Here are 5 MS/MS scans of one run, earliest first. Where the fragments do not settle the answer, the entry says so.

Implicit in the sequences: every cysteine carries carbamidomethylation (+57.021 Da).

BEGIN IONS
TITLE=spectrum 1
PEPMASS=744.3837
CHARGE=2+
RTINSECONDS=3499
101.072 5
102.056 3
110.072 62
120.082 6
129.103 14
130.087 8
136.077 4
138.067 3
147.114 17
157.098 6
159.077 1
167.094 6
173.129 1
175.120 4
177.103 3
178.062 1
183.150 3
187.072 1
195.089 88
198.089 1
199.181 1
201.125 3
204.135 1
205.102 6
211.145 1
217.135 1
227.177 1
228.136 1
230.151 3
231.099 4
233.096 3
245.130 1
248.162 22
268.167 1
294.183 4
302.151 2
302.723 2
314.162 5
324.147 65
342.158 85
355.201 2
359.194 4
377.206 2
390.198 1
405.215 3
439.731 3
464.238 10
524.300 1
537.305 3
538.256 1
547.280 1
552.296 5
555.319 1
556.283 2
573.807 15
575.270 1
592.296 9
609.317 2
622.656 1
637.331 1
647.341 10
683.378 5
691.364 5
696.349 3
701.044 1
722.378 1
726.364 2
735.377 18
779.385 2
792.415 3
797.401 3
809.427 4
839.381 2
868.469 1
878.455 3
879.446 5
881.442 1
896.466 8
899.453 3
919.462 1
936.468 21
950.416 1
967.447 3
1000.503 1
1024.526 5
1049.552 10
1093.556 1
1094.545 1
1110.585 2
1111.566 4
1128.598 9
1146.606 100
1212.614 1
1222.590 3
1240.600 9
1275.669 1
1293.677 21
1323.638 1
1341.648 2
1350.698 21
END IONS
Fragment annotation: y11 (1146.606) | b2 (195.089) | b3 (342.158) | b3-H2O (324.147) | immonium H (110.072) | y2 (248.162) | y13 (1350.698) | y12 (1293.677) | y9 (936.468) | precursor-H2O++ (735.377) | y1 (147.114) | y11++ (573.807) | y1-H2O (129.103) | y10 (1049.552) | y12++ (647.341) | y4 (464.238) | y11-H2O (1128.598) | y5 (592.296) | b12 (1240.600) | b9 (896.466) | y1-NH3 (130.087) | a2 (167.094) | immonium F (120.082) | b5 (552.296) | y8 (879.446) | b10 (1024.526) | y6 (691.364) | immonium Q (101.072) | a3 (314.162) | ET internal (231.099) | y3-H2O (359.194) | b11 (1111.566) | TV internal (201.125) | PL-CO internal (183.150) | b12-H2O (1222.590) | y7 (792.415) | b9-H2O (878.455) | y2-H2O (230.151) | b8 (797.401) | immonium E (102.056) | b9-H2O++ (439.731) | b7 (696.349) | b6 (609.317) | b11++ (556.283) | y3 (377.206) | b13 (1341.648) | GFP internal (302.151) | b8-H2O (779.385) | PLGS internal (355.201) | TV-CO internal (173.129) | PL internal (211.145) | a5 (524.300) | PLG internal (268.167) | y12-H2O (1275.669) | a12 (1212.614) | FP-CO internal (217.135) | b11-H2O (1093.556) | y5-NH3 (575.270) | b8-H2O++ (390.198) | b13-H2O (1323.638) | PLGSTV internal (555.319) | a9 (868.469) | VQ internal (228.136) | FP internal (245.130) | b11-H2O++ (547.280)
Sequence: HGFPLGSTVQSETK
How sure: very strong
Mass error: +7.5 ppm | Stretches of unproven order: none

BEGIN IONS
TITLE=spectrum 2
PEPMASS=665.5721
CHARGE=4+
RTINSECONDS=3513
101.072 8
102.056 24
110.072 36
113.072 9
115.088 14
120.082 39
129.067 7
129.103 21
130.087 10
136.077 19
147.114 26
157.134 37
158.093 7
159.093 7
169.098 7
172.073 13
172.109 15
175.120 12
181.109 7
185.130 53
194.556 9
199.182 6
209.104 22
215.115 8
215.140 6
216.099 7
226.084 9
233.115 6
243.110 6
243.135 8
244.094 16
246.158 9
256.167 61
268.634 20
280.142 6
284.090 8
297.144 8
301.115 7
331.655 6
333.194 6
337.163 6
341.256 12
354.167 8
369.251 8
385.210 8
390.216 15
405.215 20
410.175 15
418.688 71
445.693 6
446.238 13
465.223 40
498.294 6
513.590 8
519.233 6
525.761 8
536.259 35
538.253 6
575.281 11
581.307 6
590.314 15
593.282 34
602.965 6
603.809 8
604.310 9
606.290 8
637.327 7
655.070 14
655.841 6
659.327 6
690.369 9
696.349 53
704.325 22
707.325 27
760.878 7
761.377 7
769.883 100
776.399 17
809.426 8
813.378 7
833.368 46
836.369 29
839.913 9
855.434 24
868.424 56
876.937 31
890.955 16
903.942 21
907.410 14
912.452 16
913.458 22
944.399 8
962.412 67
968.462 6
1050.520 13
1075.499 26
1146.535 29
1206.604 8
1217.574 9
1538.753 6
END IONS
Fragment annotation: y14++ (769.883) | b9++ (418.688) | y16-NH3++ (868.424) | y13++ (696.349) | b5 (465.223) | immonium F (120.082) | immonium H (110.072) | b6 (536.259) | b7 (593.282) | y16++ (876.937) | b9 (836.369) | b8 (707.325) | y1 (147.114) | immonium E (102.056) | y8 (913.458) | b2 (209.104) | y17-NH3++ (903.942) | y1-H2O (129.103) | b6++ (268.634) | y7 (776.399) | NE internal (244.094) | y17++ (912.452) | b9-NH3++ (410.175) | y3 (390.216) | b10 (907.410) | GN internal (172.073) | y9 (1050.520) | y1-NH3 (130.087) | y11++ isotope (604.310) | y15-NH3++ (839.913) | y24-NH3++ (1217.574) | NE-H2O internal (226.084) | y14+++ (513.590) | y5 (606.290) | b8++ (354.167) | b7++ (297.144) | GR[Deamidated] internal (215.115) | y9++ (525.761) | y11++ (603.809) | y11 (1206.604) | immonium Q (101.072) | y14-H2O++ isotope (761.377) | a2 (181.109) | GNE internal (301.115) | immonium W (159.093) | y14-H2O++ (760.878) | AG internal (129.067) | NE-CO internal (216.099) | b5++ (233.115) | y2 (333.194) | y18-NH3++ (968.462) | b3 (280.142) | AGN internal (243.110) | b6-NH3 (519.233) | b4 (337.163) | y12-NH3++ (659.327) | y14 (1538.753) | b10-NH3++ (445.693)
Sequence: HAAGQAGNEAGR[Deamidated]FGQGVHHGLSEGWK
How sure: strong
Close rivals: HAAGQAGNEAGRFGQ[Deamidated]GVHHGLSEGWK [very weak]
Too few site-determining ions to place the modification firmly.
Mass error: +5.9 ppm | Stretches of unproven order: H1-A2, G11-R12, G14-Q15, G16-V17, G20-L21, S22-E23

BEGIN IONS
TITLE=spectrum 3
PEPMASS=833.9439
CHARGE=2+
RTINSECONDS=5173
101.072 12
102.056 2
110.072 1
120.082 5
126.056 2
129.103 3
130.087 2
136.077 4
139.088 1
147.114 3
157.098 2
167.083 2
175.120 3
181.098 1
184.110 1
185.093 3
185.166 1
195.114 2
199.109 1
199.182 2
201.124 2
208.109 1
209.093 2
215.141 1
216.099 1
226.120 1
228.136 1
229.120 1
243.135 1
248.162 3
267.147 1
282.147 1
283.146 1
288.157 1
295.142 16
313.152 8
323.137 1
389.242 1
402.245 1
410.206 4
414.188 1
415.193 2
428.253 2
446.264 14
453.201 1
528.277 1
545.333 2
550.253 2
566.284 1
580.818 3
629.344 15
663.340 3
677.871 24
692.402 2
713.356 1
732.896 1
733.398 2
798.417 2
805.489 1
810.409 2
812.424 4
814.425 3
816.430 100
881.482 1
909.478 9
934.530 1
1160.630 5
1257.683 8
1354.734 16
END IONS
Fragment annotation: y12++ (677.871) | y12 (1354.734) | b3-H2O (295.142) | y11++ (629.344) | y4 (446.264) | immonium Q (101.072) | y11 (1257.683) | b3 (313.152) | immonium F (120.082) | y10 (1160.630) | b4 (410.206) | y1 (147.114) | y2 (248.162) | b2 (185.093) | y1-H2O (129.103) | PPPQ[Deamidated]EI internal (663.340) | y10++ (580.818) | PP internal (195.114) | y4-H2O (428.253) | b2-H2O (167.083) | a2 (157.098) | y13-H2O++ isotope (733.398) | y1-NH3 (130.087) | y6 (692.402) | immonium E (102.056) | PPPQ[Deamidated]E internal (550.253) | y5 (545.333) | y7 (805.489) | y8 (934.530) | SQ internal (216.099) | y13-H2O++ (732.896) | PT-H2O internal (181.098) | EI-CO internal (215.141) | PPQ[Deamidated]EI internal (566.284) | PPQ[Deamidated]EIF internal (713.356) | PPQ[Deamidated]E internal (453.201) | QP internal (226.120) | PT internal (199.109) | EI internal (243.135)
Sequence: PSQPPPQ[Deamidated]EIFVPTTK
How sure: very strong
Mass error: +7.1 ppm | Stretches of unproven order: P1-S2, P6-Q7, P12-T13

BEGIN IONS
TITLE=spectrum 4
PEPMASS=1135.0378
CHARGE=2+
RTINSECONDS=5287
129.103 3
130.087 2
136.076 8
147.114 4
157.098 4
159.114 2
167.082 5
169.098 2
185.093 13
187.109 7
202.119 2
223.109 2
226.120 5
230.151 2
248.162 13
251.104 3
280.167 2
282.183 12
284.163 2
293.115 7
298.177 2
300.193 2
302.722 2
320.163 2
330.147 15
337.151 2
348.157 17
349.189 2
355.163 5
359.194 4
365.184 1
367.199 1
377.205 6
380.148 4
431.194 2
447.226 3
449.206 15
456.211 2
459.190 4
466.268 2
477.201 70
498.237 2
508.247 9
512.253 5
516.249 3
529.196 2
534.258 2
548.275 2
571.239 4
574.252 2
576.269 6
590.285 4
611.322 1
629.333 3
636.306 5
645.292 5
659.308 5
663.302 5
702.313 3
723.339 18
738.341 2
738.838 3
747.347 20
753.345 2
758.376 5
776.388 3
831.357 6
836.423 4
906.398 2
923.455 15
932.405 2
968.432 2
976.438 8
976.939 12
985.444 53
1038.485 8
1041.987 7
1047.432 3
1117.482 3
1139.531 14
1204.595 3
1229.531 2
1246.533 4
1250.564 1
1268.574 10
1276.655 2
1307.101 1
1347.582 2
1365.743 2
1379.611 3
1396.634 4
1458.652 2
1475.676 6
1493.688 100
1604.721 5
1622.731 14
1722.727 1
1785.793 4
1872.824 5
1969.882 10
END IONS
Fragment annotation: y13 (1493.688) | PSYE internal (477.201) | y17++ (985.444) | y13++ (747.347) | y6 (723.339) | PSY internal (348.157) | PSY-H2O internal (330.147) | y8 (923.455) | y10 (1139.531) | y14 (1622.731) | PS internal (185.093) | y2 (248.162) | b3-H2O (282.183) | y17-NH3++ (976.939) | y17 (1969.882) | y11 (1268.574) | y4 (508.247) | y9 (1038.485) | immonium Y (136.076) | y17-H2O++ (976.438) | YE internal (293.115) | b2 (187.109) | y18++ (1041.987) | y13-H2O (1475.676) | y3 (377.205) | b7-H2O (758.376) | y16 (1872.824) | y5 (636.306) | EPQ internal (355.163) | PQ internal (226.120) | PS-H2O internal (167.082) | y14-H2O (1604.721) | y1 (147.114) | PS-CO internal (157.098) | y7 (836.423) | y3-H2O (359.194) | y15 (1785.793) | PQETD internal (571.239) | y12 (1396.634) | SYE internal (380.148) | b6-H2O (629.333) | SY internal (251.104) | y1-H2O (129.103) | y13-NH3++ (738.838) | y12-NH3 (1379.611) | b7 (776.388) | PSYEPQ internal (702.313) | PSYEP internal (574.252) | SY-CO internal (223.109) | y13-H2O++ (738.341) | PQET internal (456.211) | SIP internal (298.177) | y1-NH3 (130.087) | b3 (300.193) | b2-H2O (169.098) | EPQ-H2O internal (337.151) | a2 (159.114) | y2-H2O (230.151) | SIP-H2O internal (280.167) | b5-H2O (466.268) | y11-H2O (1250.564)
Sequence: VSIPSYEPQETDSLSQMETK
How sure: very strong
Mass error: +6.3 ppm | Stretches of unproven order: V1-S2

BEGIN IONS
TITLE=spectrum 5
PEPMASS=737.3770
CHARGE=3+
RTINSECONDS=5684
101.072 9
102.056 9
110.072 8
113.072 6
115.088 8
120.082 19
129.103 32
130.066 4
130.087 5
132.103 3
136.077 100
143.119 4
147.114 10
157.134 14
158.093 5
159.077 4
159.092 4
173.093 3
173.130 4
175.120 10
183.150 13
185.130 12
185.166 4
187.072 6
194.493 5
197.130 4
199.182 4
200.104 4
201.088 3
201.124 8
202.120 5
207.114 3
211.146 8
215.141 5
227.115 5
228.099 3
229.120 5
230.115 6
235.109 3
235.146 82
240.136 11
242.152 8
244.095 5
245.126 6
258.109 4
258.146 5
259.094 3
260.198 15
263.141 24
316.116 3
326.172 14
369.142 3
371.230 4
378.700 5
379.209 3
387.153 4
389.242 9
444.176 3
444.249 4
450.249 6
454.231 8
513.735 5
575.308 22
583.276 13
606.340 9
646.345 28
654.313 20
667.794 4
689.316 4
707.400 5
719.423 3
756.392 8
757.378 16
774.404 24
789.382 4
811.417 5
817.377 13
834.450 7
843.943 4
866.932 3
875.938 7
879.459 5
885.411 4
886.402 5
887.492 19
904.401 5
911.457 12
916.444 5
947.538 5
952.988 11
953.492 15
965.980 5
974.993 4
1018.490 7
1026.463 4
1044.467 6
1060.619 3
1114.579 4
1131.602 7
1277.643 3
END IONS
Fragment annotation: immonium Y (136.077) | a2 (235.146) | y6 (646.345) | y7 (774.404) | b2 (263.141) | y5 (575.308) | PLDQEA internal (654.313) | y8 (887.492) | y7-NH3 (757.378) | y2 (260.198) | PLD internal (326.172) | PLDQE internal (583.276) | PL-CO internal (183.150) | EK-H2O internal (240.136) | immonium Q (101.072) | y3 (389.242) | immonium E (102.056) | PLDQ internal (454.231) | PL internal (211.146) | y7-H2O (756.392) | IQ internal (242.152) | LD-CO internal (201.124) | y10 (1131.602) | GE internal (187.072) | SR[Deamidated] internal (245.126) | QE-CO internal (230.115) | LD internal (229.120) | EK internal (258.146) | y17-NH3++ (965.980) | y7-H2O++ (378.700) | b8 (916.444) | SR[Deamidated]-H2O internal (227.115) | DQ internal (244.095) | AGEE internal (387.153) | QE internal (258.109) | y10-NH3 (1114.579) | QA internal (200.104) | y8++ (444.249) | y3-H2O (371.230) | GE-CO internal (159.077) | VP internal (197.130) | AY internal (235.109) | y1 (132.103) | EA internal (201.088) | DQEA internal (444.176) | GEE internal (316.116) | y11-NH3 (1277.643) | EA-CO internal (173.093) | AY-CO internal (207.114) | EE internal (259.094)
Sequence: YVPLDQEAYSR[Deamidated]IQAGEEKL
How sure: moderate
Close rivals: YVPLDQEAYSRIQAGEEKL via the M+1 peak [very weak]

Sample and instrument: This one is from Homo sapiens. Conditions of this sample: material: saliva; clinical group: healthy; fraction: 3. Spectra were acquired by HCD fragmentation.